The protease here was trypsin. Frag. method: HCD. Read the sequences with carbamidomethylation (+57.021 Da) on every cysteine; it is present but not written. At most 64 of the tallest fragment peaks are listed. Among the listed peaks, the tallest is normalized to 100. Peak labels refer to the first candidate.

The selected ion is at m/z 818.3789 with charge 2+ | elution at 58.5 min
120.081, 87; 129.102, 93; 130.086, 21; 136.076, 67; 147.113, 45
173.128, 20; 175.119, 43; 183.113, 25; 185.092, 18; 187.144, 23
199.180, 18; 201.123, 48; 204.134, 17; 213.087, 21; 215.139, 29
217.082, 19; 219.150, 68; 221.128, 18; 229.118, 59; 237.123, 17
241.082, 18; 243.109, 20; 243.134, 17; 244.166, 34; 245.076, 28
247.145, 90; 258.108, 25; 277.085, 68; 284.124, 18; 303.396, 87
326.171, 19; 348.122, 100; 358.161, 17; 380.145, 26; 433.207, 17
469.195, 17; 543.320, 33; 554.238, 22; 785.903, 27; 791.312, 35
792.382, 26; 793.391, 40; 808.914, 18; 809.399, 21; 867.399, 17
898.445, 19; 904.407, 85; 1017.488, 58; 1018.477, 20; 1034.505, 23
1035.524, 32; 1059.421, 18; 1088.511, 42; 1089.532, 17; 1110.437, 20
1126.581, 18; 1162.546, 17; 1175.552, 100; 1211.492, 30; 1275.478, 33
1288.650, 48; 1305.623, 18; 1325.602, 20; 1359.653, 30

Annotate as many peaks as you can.
175.119: y1
433.207: y3
791.312: y6
904.407: y7
1017.488: y8
1175.552: y10
1288.650: y11
1359.653: y12
277.085: b2
348.122: b3
1088.511: b10
213.087: b2-CH4SO
284.124: b3-CH4SO

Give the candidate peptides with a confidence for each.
{"M[Oxidation]EALSAILNEDEER": "99%"}

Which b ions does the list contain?
b2, b3 and b10.

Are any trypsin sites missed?
Zero.

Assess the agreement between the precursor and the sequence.
That is an error of -1.5 ppm, since the calculated m/z is 818.3802.